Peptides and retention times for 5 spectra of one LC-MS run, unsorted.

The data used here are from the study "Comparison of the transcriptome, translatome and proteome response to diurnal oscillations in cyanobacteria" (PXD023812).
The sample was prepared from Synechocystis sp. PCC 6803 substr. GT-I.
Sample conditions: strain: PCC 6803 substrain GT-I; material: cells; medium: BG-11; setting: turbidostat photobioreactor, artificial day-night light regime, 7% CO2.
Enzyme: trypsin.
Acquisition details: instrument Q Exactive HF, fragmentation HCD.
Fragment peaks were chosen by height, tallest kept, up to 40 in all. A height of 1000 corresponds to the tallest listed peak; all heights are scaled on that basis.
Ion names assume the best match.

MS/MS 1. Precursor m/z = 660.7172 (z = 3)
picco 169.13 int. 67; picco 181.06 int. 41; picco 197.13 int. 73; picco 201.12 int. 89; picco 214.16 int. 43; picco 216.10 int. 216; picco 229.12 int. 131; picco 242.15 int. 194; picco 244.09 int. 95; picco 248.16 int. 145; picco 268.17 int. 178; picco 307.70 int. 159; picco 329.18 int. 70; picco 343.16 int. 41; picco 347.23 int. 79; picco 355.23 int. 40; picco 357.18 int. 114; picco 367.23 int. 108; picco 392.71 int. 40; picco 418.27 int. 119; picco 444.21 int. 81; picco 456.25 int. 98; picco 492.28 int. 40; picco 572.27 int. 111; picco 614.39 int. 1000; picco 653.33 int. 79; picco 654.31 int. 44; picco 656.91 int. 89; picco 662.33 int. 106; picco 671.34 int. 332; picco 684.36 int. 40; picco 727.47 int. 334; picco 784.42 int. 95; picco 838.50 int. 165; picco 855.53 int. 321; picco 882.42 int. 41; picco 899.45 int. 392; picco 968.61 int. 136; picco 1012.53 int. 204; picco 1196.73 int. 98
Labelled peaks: {"y2+ +TK": 248.16, "y3+ +V": 347.23, "y4+ +A": 418.27, "y6+ +PV": 614.39, "y6++": 307.70, "y7+ +L": 727.47, "y8+ +Q": 855.53, "y9+ +L": 968.61, "y11+ +DI": 1196.73, "b2+ +SQ": 216.10, "b3+ +L": 329.18, "b4+ +D": 444.21, "b5+ +Q": 572.27, "b6+ +V": 671.34, "b7+ +I": 784.42, "b8+ +D": 899.45, "b9+ +I": 1012.53, "y4-NH3++": 201.12, "y7-H2O++": 355.23, "y8-NH3+": 838.50, "b6-H2O+": 653.33, "b6-NH3+": 654.31, "b8-NH3+": 882.42, "internal PV-CO": 169.13, "internal PV": 197.13, "internal QL-CO": 214.16, "internal LD": 229.12, "internal QL": 242.15, "internal DQ": 244.09, "internal PVA": 268.17, "internal DQV": 343.16, "internal QLD": 357.18, "internal PVAV": 367.23, "internal LDQV": 456.25}
Likeliest peptide: SQLDQVIDILQLPVAVTK
How sure: almost certain, 99%
Other possibilities: none
Retention time: 72.2 min

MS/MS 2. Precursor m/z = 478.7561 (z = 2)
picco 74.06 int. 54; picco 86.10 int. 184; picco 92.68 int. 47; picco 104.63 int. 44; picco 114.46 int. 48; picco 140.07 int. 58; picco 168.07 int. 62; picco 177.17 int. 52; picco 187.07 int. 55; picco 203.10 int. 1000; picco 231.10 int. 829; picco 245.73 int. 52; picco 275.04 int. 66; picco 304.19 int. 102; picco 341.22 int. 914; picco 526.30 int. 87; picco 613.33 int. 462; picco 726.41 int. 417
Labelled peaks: {"y3+ +PPK": 341.22, "y5+ +GQ": 526.30, "y6+ +S": 613.33, "y7+ +L": 726.41, "b2+ +TE": 231.10, "a1+": 74.06, "a2+": 203.10, "imm. L/I": 86.10}
Likeliest peptide: TELSGQPPK
How sure: almost certain, 99%
Other possibilities: none
Retention time: 19.0 min

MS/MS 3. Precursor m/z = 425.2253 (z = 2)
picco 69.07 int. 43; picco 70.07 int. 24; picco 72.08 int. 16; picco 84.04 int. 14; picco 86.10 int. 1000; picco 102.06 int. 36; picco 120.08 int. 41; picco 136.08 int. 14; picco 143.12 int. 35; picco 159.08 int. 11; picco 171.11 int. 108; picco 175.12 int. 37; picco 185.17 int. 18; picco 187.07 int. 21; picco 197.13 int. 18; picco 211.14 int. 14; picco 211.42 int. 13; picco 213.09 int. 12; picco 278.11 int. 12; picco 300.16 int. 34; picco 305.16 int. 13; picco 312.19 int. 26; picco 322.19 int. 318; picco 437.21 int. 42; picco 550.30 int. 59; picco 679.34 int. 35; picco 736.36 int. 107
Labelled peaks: {"y1+ +R": 175.12, "y2+ +F": 322.19, "y3+ +D": 437.21, "y4+ +L": 550.30, "y5+ +E": 679.34, "y6+ +G": 736.36, "b2+ +IG": 171.11, "b3+ +E": 300.16, "y2-NH3+": 305.16, "a2+": 143.12, "internal GE-CO": 159.08, "internal GE": 187.07, "imm. E-H2O": 84.04, "imm. L/I": 86.10, "imm. E": 102.06, "imm. F": 120.08}
Likeliest peptide: IGELDFR
How sure: almost certain, 99%
Other possibilities: none
Retention time: 38.9 min

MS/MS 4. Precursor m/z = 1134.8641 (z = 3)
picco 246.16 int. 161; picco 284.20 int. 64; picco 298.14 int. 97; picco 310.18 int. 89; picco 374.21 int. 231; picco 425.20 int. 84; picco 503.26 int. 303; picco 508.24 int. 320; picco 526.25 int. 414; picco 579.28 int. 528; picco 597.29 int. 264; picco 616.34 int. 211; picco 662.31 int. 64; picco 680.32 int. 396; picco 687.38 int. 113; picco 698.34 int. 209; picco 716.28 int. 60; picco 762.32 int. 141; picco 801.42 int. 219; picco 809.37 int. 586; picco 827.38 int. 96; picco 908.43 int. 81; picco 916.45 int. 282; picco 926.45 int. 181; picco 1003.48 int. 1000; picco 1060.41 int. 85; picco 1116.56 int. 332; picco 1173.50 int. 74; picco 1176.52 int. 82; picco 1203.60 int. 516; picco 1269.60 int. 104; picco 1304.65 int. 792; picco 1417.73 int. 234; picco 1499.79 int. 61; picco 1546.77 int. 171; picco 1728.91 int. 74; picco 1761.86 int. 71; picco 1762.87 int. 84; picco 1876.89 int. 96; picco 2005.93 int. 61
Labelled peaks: {"y2+ +AR": 246.16, "y3+ +Q": 374.21, "y4+ +E": 503.26, "y5+ +L": 616.34, "y6+ +A": 687.38, "y7+ +N": 801.42, "y8+ +D": 916.45, "y9+ +S": 1003.48, "y10+ +L": 1116.56, "y11+ +S": 1203.60, "y12+ +T": 1304.65, "y13+ +I": 1417.73, "y14+ +E": 1546.77, "y16+ +SQ": 1761.86, "y17+ +D": 1876.89, "y18+ +E": 2005.93, "b3+ +(-17.03)-QVV": 310.18, "b4+ +D": 425.20, "b5+ +T": 526.25, "b6+ +A": 597.29, "b7+ +T": 698.34, "b8+ +E": 827.38, "b9+ +V": 926.45, "b13+": 1269.60, "b5-H2O+": 508.24, "b6-H2O+": 579.28, "b7-H2O+": 680.32, "b8-H2O+": 809.37, "b9-H2O+": 908.43, "y16+ 13C": 1762.87}
Likeliest peptide: (-17.03)-QVVDTATEVSGQAQEDSQEITSLSDNALEQAR
How sure: almost certain, 99%
Other possibilities: none
Retention time: 62.6 min

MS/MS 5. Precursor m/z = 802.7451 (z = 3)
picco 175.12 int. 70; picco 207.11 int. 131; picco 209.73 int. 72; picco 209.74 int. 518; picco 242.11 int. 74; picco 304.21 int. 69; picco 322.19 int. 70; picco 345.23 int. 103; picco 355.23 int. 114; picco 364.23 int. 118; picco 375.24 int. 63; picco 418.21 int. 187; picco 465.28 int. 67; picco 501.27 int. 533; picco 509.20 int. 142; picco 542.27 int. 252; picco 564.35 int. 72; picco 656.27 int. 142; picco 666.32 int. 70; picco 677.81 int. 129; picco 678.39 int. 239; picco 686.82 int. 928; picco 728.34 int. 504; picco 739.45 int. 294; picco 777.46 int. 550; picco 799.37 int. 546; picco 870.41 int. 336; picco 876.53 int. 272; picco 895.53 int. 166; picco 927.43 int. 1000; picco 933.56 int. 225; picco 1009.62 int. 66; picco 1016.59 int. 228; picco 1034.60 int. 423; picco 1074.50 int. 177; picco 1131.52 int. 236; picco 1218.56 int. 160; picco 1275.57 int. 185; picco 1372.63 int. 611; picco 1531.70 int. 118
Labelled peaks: {"y1+ +R": 175.12, "y2+ +F": 322.19, "y4+ +GY": 542.27, "y6+ +GE": 728.34, "y7+ +A": 799.37, "y8+ +A": 870.41, "y9+ +G": 927.43, "y10+ +F": 1074.50, "y11+ +G": 1131.52, "y12+ +S": 1218.56, "y13+ +G": 1275.57, "y14+ +P": 1372.63, "y14++": 686.82, "b3+ +LLH": 364.23, "b4+ +T": 465.28, "b5+ +V": 564.35, "b6+ +N": 678.39, "b7+ +V": 777.46, "b8+ +V": 876.53, "b9+ +G": 933.56, "b10+ +T": 1034.60, "y14-H2O++": 677.81, "b10-H2O+": 1016.59, "internal PGS": 242.11}
Likeliest peptide: LLHTVNVVGTPGSGFGAAGEGYFR
How sure: almost certain, 99%
Other possibilities: none
Retention time: 47.1 min